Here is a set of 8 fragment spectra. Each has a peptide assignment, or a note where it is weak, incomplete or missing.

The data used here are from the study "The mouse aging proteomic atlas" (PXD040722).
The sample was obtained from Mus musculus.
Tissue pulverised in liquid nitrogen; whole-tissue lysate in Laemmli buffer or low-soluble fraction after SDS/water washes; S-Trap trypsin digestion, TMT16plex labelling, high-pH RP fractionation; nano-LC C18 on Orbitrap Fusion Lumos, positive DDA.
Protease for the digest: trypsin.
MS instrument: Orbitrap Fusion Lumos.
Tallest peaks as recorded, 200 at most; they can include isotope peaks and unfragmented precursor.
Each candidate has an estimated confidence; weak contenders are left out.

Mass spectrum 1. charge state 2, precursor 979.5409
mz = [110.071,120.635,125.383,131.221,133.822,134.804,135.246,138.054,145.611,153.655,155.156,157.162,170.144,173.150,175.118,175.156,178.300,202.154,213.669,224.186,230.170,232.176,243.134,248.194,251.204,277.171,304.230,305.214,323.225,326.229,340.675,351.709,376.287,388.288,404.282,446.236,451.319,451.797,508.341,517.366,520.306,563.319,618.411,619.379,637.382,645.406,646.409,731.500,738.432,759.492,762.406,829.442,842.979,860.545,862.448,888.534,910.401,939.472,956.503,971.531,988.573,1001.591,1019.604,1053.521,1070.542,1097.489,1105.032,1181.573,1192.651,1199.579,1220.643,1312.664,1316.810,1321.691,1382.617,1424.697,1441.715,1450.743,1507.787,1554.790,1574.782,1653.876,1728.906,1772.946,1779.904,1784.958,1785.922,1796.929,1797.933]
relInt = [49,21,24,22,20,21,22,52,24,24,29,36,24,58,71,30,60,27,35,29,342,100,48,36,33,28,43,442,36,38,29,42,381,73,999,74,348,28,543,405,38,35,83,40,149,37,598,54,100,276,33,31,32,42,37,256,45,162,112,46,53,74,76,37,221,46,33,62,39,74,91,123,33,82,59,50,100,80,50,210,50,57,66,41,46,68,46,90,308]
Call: [+304.2071]-VIELENW[+31.9898]TEGK[+304.2071] (0.90)
Chemical formula: C75[13C]14H142N16[15N]4O28
Explained intensity: 67%
Bond coverage: 10 of 10
Peaks accounted for:
243.134  internal-IE
305.214  whole tag
376.287  a1
404.282  b1
451.319  y1
508.341  y2
517.366  b2
618.411  a3
619.379  y3-H2O
637.382  y3
646.409  b3
731.500  a4
738.432  y4
759.492  b4
860.545  a5
888.534  b5
939.472  y5-NH3
956.503  y5
1053.521  y6-NH3
1070.542  y6
1181.573  y7-H2O
1192.651  a7
1199.579  y7
1220.643  b7
1312.664  y8
1321.691  b8
1424.697  y9-NH3
1441.715  y9
1450.743  b9
1554.790  y10

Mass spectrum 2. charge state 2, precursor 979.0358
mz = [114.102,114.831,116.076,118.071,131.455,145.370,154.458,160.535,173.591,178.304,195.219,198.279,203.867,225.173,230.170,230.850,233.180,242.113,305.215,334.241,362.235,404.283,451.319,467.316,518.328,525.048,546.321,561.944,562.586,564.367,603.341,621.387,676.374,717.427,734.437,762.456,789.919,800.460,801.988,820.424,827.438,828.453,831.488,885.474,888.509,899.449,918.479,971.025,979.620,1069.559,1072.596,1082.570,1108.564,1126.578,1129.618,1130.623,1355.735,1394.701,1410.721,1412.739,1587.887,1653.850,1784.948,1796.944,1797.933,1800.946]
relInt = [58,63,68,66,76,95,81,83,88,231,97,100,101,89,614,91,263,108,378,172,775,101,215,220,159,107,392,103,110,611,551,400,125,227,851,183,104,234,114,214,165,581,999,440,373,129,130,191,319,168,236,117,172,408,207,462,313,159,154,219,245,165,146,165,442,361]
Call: [+304.2071]-GPSGPQGPSGPP[+15.9949]GP[+15.9949]K[+304.2071] (0.75)
Peaks accounted for:
242.113  internal-PSG
305.215  whole tag
334.241  a1
362.235  b1
451.319  y1
518.328  a3
546.321  b3
564.367  y2
603.341  b4
621.387  y3
734.437  y4
800.460  a6
828.453  b6
831.488  y5
885.474  b7
888.509  y6
1069.559  b9
1072.596  y8
1108.564  b10-H2O
1126.578  b10
1129.618  y9

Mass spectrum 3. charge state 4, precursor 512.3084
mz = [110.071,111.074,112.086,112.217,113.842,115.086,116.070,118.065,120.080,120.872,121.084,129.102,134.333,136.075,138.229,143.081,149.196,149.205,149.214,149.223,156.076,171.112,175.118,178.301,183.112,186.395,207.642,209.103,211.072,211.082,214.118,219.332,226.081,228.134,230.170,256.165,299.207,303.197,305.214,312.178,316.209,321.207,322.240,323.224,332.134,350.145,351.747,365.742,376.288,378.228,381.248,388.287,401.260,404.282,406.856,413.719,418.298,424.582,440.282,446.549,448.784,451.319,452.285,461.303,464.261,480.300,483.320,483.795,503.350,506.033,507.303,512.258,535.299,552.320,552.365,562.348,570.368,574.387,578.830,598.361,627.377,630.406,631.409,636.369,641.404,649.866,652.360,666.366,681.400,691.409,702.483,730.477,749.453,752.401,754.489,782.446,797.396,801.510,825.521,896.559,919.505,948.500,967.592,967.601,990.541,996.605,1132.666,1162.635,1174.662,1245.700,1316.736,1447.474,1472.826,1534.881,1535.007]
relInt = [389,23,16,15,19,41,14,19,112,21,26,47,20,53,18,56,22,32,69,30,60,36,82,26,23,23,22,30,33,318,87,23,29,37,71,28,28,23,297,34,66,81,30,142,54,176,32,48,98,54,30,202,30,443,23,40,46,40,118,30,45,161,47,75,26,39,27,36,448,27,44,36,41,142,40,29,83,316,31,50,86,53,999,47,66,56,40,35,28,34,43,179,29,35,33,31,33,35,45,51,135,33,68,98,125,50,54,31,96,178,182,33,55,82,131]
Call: [+304.2071]-VVAGVATALAHK[+304.2071]YH picked at isotope +1 (0.98)
Chemical formula: C82[13C]14H155N21[15N]4O23
Explained intensity: 39%
Bond coverage: 7 of 13
Peaks accounted for:
110.071  imm H
111.074  imm H isotope
136.075  imm Y
156.076  y1
228.134  internal-VAG
256.165  internal-ALA
305.214  whole tag
376.288  a1
404.282  b1
503.350  b2
574.387  b3
631.409  b4
641.404  internal-AHK[+304.2071]
649.866  y9-NH3 2+
702.483  a5
730.477  b5
754.489  internal-LAHK[+304.2071]
801.510  b6

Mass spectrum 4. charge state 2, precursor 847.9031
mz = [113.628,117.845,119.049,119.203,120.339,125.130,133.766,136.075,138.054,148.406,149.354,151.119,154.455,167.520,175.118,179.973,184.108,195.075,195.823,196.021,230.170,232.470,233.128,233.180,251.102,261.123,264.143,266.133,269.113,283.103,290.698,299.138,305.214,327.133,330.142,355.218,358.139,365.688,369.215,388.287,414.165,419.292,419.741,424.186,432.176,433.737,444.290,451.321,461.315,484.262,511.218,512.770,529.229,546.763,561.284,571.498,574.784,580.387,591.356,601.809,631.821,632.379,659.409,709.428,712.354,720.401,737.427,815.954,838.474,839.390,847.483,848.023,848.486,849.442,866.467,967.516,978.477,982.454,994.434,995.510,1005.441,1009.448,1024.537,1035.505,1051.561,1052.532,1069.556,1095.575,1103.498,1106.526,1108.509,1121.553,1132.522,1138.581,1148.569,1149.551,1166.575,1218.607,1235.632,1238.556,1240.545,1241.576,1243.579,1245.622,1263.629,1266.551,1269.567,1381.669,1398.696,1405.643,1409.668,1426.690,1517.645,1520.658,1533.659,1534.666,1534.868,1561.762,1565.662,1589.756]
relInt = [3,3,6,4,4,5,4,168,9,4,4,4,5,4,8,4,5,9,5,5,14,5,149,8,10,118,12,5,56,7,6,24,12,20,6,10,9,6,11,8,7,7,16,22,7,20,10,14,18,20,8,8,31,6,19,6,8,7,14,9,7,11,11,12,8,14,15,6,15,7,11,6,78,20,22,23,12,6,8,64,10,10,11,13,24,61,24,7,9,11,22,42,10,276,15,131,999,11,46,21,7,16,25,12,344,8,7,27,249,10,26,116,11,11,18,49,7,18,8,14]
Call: [+304.2071]-RFEEEGNPYYS (0.99)
Chemical formula: C70[13C]7H108N16[15N]2O25
Explained intensity: 78%
Bond coverage: 9 of 10
Termini: one end was not made by the enzyme
Peaks accounted for:
136.075  imm Y
233.128  internal-PY-CO
251.102  y2-H2O
261.123  internal-PY
269.113  y2
299.138  internal-YY-CO
305.214  whole tag
327.133  internal-YY
414.165  y3-H2O
424.186  internal-PYY
432.176  y3
461.315  b1
511.218  y4-H2O
529.229  y4
574.784  b7-H2O 2+
580.387  a2
591.356  b2-NH3
709.428  a3
720.401  b3-NH3
737.427  b3
838.474  a4
839.390  parent-NH3 2+
866.467  b4
967.516  a5
978.477  b5-NH3
995.510  b5
1024.537  a6
1035.505  b6-NH3
1052.532  b6
1138.581  a7
1148.569  b7-H2O
1149.551  b7-NH3
1166.575  b7
1235.632  a8
1245.622  b8-H2O
1263.629  b8
1398.696  a9
1409.668  b9-NH3
1426.690  b9
1561.762  a10
1589.756  b10

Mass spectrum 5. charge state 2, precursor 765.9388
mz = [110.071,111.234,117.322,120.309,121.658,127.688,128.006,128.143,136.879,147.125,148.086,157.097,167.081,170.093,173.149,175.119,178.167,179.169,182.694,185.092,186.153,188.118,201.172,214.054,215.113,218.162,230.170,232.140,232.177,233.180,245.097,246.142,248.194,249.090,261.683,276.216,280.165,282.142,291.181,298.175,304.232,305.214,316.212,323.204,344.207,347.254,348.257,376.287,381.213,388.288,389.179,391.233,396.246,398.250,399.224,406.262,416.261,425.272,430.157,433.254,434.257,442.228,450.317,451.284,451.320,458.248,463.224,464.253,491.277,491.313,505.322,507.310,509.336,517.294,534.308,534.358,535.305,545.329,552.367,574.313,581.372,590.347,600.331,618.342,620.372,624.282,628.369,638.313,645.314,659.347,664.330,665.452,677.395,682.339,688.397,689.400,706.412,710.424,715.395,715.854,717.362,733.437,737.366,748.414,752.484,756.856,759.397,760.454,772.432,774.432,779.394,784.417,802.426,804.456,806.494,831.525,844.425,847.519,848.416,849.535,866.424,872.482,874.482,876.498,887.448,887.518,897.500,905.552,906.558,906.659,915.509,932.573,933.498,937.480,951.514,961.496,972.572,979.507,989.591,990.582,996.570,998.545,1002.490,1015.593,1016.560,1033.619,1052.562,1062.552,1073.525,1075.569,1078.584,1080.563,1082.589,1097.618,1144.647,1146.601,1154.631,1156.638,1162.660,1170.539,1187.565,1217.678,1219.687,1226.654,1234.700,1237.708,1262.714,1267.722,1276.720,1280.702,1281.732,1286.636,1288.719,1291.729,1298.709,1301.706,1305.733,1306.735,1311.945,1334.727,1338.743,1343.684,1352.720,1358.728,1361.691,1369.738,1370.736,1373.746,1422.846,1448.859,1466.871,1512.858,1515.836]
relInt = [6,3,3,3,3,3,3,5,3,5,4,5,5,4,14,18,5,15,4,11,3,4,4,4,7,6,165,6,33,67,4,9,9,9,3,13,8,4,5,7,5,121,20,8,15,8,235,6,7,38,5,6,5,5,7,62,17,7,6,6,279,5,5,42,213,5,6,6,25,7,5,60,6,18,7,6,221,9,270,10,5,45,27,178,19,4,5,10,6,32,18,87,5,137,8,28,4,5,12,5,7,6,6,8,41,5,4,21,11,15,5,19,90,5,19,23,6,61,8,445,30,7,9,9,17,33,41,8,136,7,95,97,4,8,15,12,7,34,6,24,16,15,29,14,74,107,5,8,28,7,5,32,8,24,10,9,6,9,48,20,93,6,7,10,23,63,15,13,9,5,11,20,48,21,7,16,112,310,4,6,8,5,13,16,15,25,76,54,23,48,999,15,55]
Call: [+304.2071]-ETM[+15.9949]PSITK[+304.2071] (0.99)
Chemical formula: C54[13C]14H117N11[15N]4O21S
Explained intensity: 41%
Bond coverage: 7 of 7
Termini: one end was not made by the enzyme
Peaks accounted for:
128.143  tag reporter
280.165  internal-PSI-H2O
298.175  internal-PSI
305.214  whole tag
399.224  internal-PSIT
406.262  a1
425.272  y5 2+
434.257  b1
451.320  y1
507.310  a2
517.294  b2-H2O
534.358  y2-H2O
535.305  b2
552.367  y2
618.342  b3-CH4SO
664.330  b3-H2O
665.452  y3
682.339  b3
715.395  b4-CH4SO
752.484  y4
779.394  b4
802.426  b5-CH4SO
831.525  y5-H2O
848.416  b5-H2O
849.535  y5
866.424  b5
915.509  b6-CH4SO
932.573  y6-CH4SO
951.514  a6
961.496  b6-H2O
979.507  b6
996.570  y6
1016.560  b7-CH4SO
1033.619  y7-CH4SO
1052.562  a7
1062.552  b7-H2O
1080.563  b7
1097.618  y7

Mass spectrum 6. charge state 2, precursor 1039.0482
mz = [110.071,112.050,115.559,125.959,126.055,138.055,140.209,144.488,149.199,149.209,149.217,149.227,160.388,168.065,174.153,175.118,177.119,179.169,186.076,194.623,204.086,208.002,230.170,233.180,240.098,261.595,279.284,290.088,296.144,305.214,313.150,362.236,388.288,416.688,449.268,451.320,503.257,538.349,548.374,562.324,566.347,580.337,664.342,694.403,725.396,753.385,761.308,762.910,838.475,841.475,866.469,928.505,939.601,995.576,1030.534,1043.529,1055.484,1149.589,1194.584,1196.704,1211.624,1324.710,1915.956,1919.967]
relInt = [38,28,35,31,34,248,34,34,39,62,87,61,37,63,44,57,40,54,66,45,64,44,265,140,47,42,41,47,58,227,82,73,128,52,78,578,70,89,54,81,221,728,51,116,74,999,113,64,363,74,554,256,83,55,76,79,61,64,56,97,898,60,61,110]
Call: [+304.2071]-GSNW[+3.9949]IPADSFQDK[+304.2071] (0.90)
Chemical formula: C80[13C]14H143N19[15N]4O29
Explained intensity: 54%
Bond coverage: 10 of 12
Peaks accounted for:
305.214  whole tag
362.236  b1
449.268  b2
451.320  y1
566.347  y2
694.403  y3
753.385  b4
838.475  a5
841.475  y4
866.469  b5
928.505  y5
1030.534  parent-NH3 2+
1043.529  y6
1149.589  b8
1211.624  y8
1324.710  y9

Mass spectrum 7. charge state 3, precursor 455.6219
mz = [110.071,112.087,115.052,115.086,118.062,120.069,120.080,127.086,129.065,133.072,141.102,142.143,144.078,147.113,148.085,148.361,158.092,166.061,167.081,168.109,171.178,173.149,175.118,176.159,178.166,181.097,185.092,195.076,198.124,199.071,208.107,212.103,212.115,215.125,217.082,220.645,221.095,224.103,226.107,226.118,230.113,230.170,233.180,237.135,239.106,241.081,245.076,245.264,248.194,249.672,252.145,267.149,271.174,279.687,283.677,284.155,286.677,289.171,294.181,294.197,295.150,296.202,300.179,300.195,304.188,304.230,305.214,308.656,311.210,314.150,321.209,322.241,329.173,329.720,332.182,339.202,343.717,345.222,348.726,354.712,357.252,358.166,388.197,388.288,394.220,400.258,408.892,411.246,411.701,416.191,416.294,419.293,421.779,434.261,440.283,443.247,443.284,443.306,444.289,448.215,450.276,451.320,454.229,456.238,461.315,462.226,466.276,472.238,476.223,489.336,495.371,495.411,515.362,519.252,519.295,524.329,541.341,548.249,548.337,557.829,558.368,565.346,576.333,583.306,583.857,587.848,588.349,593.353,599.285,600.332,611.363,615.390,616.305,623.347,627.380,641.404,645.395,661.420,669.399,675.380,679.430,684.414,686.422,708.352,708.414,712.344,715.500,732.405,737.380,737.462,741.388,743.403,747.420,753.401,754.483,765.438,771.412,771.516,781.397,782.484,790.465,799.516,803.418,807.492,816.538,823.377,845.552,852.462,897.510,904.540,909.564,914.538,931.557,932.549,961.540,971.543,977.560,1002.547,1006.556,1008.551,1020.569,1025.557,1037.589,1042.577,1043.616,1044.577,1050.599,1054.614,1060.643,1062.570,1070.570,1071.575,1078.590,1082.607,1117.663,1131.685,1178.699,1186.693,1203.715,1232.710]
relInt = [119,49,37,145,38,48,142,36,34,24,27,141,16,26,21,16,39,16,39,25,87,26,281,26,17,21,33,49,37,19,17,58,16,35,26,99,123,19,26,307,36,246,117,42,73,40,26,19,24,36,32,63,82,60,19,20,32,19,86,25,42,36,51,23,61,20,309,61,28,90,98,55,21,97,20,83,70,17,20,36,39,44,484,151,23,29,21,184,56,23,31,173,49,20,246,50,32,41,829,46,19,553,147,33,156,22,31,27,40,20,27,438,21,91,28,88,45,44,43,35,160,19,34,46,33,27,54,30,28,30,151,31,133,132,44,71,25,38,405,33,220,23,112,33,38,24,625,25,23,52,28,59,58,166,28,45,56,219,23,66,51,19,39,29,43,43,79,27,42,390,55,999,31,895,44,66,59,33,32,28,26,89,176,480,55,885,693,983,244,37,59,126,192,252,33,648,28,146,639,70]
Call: none found

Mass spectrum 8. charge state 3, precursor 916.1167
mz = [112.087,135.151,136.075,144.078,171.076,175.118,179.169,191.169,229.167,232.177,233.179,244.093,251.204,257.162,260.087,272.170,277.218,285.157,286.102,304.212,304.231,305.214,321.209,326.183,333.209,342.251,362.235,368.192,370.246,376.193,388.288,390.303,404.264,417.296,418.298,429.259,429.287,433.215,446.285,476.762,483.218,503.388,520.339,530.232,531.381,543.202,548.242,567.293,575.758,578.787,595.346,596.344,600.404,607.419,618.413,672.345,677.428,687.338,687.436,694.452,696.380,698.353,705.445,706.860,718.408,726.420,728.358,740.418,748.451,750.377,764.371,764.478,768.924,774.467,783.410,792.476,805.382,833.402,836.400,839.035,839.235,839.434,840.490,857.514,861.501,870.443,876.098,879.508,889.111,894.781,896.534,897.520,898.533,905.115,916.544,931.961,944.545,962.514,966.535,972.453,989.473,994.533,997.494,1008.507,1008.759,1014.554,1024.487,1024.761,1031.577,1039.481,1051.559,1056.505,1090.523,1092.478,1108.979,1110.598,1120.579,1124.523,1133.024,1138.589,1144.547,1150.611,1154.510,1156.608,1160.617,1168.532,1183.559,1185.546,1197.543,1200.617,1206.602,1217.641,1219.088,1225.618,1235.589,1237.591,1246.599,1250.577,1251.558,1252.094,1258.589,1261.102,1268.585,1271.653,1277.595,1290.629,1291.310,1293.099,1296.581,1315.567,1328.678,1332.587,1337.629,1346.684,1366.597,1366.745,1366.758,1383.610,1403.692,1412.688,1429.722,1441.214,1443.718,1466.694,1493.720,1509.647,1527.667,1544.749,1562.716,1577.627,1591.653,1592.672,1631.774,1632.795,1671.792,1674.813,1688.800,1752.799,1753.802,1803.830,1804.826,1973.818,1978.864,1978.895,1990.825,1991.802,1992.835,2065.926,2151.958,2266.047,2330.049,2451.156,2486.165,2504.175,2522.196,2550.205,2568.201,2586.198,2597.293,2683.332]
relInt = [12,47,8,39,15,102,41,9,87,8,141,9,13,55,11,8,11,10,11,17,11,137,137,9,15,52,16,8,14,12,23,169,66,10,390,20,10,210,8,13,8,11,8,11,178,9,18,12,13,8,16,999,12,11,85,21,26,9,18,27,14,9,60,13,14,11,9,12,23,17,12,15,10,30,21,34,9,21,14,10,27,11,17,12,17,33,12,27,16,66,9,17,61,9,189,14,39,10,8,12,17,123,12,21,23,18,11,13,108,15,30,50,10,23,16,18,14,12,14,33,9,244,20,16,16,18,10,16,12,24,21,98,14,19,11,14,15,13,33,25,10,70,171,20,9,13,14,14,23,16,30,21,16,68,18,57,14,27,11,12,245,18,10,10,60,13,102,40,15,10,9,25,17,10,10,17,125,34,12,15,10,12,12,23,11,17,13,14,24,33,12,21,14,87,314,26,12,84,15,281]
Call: [+304.2071]-IISSSSDGSN[+0.9840]M[+15.9949]EGESSYSK[+304.2071]R (0.90)
Chemical formula: C100[13C]14H186N26[15N]4O45S
Explained intensity: 34%
Bond coverage: 19 of 19
Peaks accounted for:
112.087  imm R-NH3
135.151  tag reporter
136.075  imm Y
175.118  y1
260.087  internal-SDG
304.212  y2 2+
305.214  whole tag
390.303  a1
418.298  b1
429.259  y4 2+
503.388  a2
531.381  b2
600.404  b3-H2O
607.419  y2
618.413  b3
677.428  y3-NH3
687.436  b4-H2O
694.452  y3
705.445  b4
764.478  a5
774.467  b5-H2O
792.476  b5
840.490  y4-NH3
857.514  y4
861.501  b6-H2O
879.508  b6
894.781  parent-CH4SO 3+
944.545  y5
966.535  a7
994.533  b7
1014.554  y6-NH3
1031.577  y6
1051.559  b8
1110.598  a9
1120.579  b9-H2O
1138.589  b9
1160.617  y7
1200.617  y8-NH3
1217.641  y8
1277.595  b19-H2O 2+
1328.678  y9-H2O
1346.684  y9
1383.610  b11-NH3
1429.722  y10-CH4SO
1493.720  y10
1544.749  y11-CH4SO
1631.774  y12-CH4SO
1688.800  y13-CH4SO
1752.799  y13
1753.802  y13 isotope
1803.830  y14-CH4SO
1804.826  y14-CH4SO isotope
2151.958  y18-CH4SO